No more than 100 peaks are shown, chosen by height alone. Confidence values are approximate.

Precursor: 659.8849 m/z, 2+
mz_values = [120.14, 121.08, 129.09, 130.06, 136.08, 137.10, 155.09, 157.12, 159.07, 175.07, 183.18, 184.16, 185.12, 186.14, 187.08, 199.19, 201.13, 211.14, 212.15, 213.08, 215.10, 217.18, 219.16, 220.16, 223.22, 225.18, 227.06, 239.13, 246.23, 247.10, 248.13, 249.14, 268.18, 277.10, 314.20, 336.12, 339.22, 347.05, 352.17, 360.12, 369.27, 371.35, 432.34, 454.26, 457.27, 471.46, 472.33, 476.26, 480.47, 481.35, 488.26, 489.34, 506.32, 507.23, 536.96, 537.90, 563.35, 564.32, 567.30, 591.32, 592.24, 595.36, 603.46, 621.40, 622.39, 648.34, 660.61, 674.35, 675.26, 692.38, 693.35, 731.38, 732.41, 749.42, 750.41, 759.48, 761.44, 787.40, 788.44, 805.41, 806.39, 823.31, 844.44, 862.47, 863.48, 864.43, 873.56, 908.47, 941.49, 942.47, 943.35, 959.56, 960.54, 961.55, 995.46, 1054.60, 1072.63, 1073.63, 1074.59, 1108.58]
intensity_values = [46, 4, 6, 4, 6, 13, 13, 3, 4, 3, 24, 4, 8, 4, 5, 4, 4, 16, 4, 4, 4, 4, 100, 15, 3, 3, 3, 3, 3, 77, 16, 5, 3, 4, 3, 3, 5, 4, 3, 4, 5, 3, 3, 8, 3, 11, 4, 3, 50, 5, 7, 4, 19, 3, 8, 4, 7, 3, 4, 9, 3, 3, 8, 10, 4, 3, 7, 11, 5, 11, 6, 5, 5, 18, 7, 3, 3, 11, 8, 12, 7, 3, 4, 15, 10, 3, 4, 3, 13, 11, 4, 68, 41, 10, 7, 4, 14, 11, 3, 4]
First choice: FVLPLQDHTIK(+8) (confidence 0.99)
Elemental formula: C56[13C]6H99N13[15N]2O16; Theoretical neutral mass: 1317.7536 Da; Precursor error: +1.2 ppm; From protein: Coatomer subunit beta (COPB1, P53618); Location: 65-75; Residues the ladder does not order: F1-V2
Annotated peaks: 155.09 [y1], 268.18 [y2], 369.27 [y3], 506.32 [y4], 621.40 [y5], 749.42 [y6], 862.47 [y7], 959.56 [y8], 480.47 [y8^2], 1072.63 [y9], 536.96 [y9^2], 247.10 [b2], 457.27 [b4], 137.10 [y1-18], 488.26 [y4-18], 731.38 [y6-18], 732.41 [y6-17], 844.44 [y7-18], 941.49 [y8-18], 471.46 [y8-18^2], 1054.60 [y9-18], 219.16 [a2], 507.23 [y4 isotope], 622.39 [y5 isotope], 750.41 [y6 isotope], 863.48 [y7 isotope], 960.54 [y8 isotope], 1073.63 [y9 isotope]

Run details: Material from Homo sapiens was analysed. Instrument for these spectra: Orbitrap Fusion. Fragment tolerance: 0.5 m/z.